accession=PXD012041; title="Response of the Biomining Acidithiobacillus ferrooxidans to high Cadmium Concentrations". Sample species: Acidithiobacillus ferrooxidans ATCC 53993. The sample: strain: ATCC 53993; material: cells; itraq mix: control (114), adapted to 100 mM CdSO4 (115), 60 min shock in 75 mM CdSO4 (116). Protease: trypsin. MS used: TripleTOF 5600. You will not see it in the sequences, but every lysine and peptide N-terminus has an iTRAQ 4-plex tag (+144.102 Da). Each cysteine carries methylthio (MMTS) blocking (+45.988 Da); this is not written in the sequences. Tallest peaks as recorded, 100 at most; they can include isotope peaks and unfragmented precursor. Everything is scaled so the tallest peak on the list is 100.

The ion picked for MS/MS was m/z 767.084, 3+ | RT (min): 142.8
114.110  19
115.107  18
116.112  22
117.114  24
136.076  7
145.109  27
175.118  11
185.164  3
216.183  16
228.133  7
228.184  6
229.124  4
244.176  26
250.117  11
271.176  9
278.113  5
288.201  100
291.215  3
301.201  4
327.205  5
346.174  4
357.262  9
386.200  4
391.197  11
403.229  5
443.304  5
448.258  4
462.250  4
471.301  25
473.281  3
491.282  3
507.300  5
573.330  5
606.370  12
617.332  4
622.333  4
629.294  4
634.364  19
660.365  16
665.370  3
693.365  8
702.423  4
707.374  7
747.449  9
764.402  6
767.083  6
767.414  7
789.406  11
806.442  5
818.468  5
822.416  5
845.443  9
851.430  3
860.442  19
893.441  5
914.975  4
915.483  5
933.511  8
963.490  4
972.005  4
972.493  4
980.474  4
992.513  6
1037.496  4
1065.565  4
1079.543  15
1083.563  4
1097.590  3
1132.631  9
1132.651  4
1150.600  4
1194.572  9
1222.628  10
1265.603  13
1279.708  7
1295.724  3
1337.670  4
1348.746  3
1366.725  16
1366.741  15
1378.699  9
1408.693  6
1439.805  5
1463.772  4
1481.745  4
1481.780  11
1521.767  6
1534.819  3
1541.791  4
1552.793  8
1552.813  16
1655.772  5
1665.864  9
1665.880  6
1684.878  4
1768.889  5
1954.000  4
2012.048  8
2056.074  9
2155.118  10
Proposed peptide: VINYLADSFKAESGIDLR
Confidence: firm
Next best: -
PTMs: only the fixed ones
Formula: C98[13C]6H167N25[15N]2O31
Calculated monoisotopic mass: 2298.2463 Da
Share of listed intensity explained: 67%
Source protein: Chaperone protein DnaK (dnaK, B5ENA3)
Organism: Acidithiobacillus ferrooxidans
Observed mass: 2298.230 Da
Fragment annotation: 114.110 is reporter, 115.107 is reporter, 116.112 is reporter, 117.114 is reporter, 136.076 is immonium Y, 145.109 is intact tag, 175.118 is y1, 216.183 is a1, 228.133 is internal IN, 244.176 is b1, 250.117 is internal NY-CO, 271.176 is y2-NH3, 278.113 is internal NY, 288.201 is y2, 357.262 is b2, 386.200 is y3-NH3, 391.197 is internal INY, 403.229 is y3, 443.304 is a3, 471.301 is b3, 473.281 is internal KAE, 507.300 is internal SFK, 573.330 is y5, 606.370 is a4, 617.332 is b4-NH3, 622.333 is internal DSFK, 634.364 is b4, 660.365 is y6, 747.449 is b5, 767.083 is prec³⁺, 767.414 is prec³⁺+i, 789.406 is y7, 860.442 is y8, 914.975 is y15²⁺, 915.483 is y15²⁺+i, 933.511 is b7, 963.490 is y16-NH3²⁺, 972.005 is y16²⁺, 1132.651 is y9, 1279.708 is y10, 1366.741 is y11, 1439.805 is b10, 1463.772 is y12-H2O, 1481.780 is y12, 1552.813 is y13, 1665.880 is y14, 2012.048 is b16, 2056.074 is y17